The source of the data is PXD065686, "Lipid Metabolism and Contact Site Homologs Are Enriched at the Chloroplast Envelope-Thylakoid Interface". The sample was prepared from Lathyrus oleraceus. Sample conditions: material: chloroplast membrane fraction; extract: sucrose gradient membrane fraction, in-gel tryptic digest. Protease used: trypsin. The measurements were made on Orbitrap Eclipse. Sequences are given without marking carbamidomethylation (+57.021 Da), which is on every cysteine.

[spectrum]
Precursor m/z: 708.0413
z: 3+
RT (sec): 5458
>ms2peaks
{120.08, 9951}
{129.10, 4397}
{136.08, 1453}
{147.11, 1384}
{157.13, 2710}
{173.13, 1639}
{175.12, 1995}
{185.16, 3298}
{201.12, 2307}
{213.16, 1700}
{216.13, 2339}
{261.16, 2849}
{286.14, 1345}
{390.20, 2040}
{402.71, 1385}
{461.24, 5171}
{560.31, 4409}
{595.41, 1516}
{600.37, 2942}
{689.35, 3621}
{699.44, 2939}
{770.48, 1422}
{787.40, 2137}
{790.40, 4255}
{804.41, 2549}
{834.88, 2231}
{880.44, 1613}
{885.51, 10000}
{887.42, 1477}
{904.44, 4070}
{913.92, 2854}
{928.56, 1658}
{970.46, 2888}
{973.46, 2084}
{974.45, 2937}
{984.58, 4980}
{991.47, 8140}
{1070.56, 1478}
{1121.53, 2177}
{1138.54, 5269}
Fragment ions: b9 at 885.51, imm. F at 120.08, y9 at 991.47, y10 at 1138.54, y4 at 461.24, b10 at 984.58, y5 at 560.31, y1-H2O at 129.10, y7 at 790.40, y8 at 904.44, y6 at 689.35, int LV-CO at 185.16, b6 at 600.37, b7 at 699.44, y9-NH3 at 974.45, y2 at 261.16, b2 at 216.13, int SL at 201.12, y9-H2O at 973.46, y3 at 390.20, int LV at 213.16, int SL-CO at 173.13, y8-NH3 at 887.42, b8 at 770.48, y1 at 147.11, int VAD at 286.14
Assignment: SKIASLVADVFSNTEVAENK
Confidence: 99%
Chemical formula: C92H152N24O33
Precursor error: +3.2 ppm
Explained intensity: 77%
Cleavages seen: 15 of 19
Source protein: NAD(P)-binding domain-containing protein (KIW84_075688, A0A9D4ZZT6)
Protein positions: 310-329
Taxon: Pisum sativum
Residues whose order the peaks leave open: S1-K2, I3-L6